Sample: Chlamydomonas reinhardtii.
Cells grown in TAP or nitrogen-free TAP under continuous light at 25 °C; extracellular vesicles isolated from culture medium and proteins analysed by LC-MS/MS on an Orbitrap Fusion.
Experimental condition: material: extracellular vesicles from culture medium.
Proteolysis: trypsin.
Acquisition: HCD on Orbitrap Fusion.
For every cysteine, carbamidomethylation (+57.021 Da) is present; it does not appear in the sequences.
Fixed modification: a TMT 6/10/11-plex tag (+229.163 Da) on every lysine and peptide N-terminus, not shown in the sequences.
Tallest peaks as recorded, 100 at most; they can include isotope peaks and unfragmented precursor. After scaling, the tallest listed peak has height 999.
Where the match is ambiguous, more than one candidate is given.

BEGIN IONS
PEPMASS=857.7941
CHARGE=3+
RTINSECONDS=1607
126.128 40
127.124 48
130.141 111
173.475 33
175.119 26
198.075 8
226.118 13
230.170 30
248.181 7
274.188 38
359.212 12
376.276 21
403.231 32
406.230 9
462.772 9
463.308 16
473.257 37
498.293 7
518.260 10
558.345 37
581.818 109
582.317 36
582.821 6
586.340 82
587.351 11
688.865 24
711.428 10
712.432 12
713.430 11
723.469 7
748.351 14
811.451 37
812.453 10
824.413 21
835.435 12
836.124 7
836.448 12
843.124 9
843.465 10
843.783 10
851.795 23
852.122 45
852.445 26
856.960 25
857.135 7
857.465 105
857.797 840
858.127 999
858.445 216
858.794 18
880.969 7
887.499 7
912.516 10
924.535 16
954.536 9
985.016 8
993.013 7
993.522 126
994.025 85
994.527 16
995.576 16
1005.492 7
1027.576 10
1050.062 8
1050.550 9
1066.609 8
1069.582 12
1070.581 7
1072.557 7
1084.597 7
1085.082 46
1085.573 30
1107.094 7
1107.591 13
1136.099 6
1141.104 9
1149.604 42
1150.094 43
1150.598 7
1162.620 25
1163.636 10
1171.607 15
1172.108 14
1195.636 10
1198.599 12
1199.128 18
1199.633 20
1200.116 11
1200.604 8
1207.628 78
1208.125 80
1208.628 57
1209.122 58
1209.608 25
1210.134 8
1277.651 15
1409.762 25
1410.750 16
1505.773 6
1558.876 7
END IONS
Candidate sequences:
  ENIPQIAAEVDGKTEDEVR: almost certain, 99%
Mods: only the fixed ones; Molecular formula: C104[13C]8H185N27[15N]2O39; Mass error: +0.4 ppm; Share of listed intensity explained: 74%; Bond coverage: 15 of 18; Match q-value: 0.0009; Taxon: Chlamydomonas reinhardtii; Residues whose order the peaks leave open: P4-Q5, G12-K13, T14-E15
Peak assignments: 175.12 (y1 +R), 274.19 (y2 +V), 403.23 (y3 +E), 518.26 (y4 +D), 748.35 (y6 +TE), 1162.62 (y8 +GK), 581.82 (y8++), 1277.65 (y9 +D), 688.87 (y10++ +V), 1505.77 (y11 +E), 824.41 (y13++ +AA), 880.97 (y14++ +I), 993.52 (y16++ +PQ), 1050.06 (y17++ +I), 1107.09 (y18++ +N), 359.21 (b1 +E), 473.26 (b2 +N), 586.34 (b3 +I), 811.45 (b5 +PQ), 924.54 (b6 +I), 995.58 (b7 +A), 1066.61 (b8 +A), 1195.64 (b9 +E), 1409.76 (b11 +VD), 912.52 (b13++ +GK), 1027.58 (b15++ +TE), 1085.08 (b16++ +D), 1149.60 (b17++ +E), 1199.13 (b18++ +V), 985.02 (y16-NH3++), 954.54 (b14-NH3++), 1141.10 (b17-NH3++), 558.35 (a3), 851.80 (parent-H2O+++), 852.12 (parent-NH3+++), 857.80 (parent+++), 226.12 (internal PQ), 230.17 (whole tag), 126.13 (reporter ion), 127.12 (reporter ion), 130.14 (reporter ion), 582.32 (y8++ M+1), 582.82 (y8++ M+2), 812.45 (b5 M+1), 858.13 (parent+++ M+1), 994.03 (y16++ M+1), 994.53 (y16++ M+2), 1107.59 (y18++ M+1), 1199.63 (b18++ M+1)